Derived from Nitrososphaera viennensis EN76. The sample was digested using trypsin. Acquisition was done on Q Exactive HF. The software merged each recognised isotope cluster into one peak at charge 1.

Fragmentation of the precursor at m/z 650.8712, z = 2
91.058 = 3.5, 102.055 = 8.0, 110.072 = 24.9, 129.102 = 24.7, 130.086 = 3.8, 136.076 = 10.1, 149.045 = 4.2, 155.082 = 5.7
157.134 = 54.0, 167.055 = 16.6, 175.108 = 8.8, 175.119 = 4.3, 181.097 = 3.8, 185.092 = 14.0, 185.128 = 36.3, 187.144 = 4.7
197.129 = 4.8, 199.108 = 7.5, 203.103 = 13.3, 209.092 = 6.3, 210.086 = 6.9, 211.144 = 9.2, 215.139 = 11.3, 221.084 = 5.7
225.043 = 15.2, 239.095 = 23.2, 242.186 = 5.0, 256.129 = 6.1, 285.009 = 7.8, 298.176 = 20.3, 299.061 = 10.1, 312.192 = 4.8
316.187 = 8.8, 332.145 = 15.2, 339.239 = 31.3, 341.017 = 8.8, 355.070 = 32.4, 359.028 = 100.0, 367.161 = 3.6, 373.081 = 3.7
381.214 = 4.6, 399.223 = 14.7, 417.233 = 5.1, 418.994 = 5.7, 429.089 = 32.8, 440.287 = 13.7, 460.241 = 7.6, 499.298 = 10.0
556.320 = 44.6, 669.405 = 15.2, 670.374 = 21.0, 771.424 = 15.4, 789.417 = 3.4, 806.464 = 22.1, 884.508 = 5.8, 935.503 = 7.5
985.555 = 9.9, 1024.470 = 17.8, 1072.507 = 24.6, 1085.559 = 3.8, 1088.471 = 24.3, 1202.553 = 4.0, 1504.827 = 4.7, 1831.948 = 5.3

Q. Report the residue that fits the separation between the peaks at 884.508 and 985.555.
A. Subtraction gives 101.047, which matches the residue mass of threonine (T) (101.048).

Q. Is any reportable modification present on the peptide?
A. No modifications to list.

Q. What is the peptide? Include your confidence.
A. {"TTLTLTPLKPTD": "confident"}

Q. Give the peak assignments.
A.
175.11: a2+
185.09: b2-H2O+
203.10: b2+
298.18: b3-H2O+
316.19: b3+
332.15: y3+
399.22: b4-H2O+
417.23: b4+
460.24: y4+
670.37: y6+
771.42: y7+
884.51: y8+
985.56: y9+

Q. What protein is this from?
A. Uncharacterized protein (NVIE_016740, A0A060HS03), residues 904 to 915.

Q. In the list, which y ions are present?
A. y3, y4, y6, y7, y8 and y9.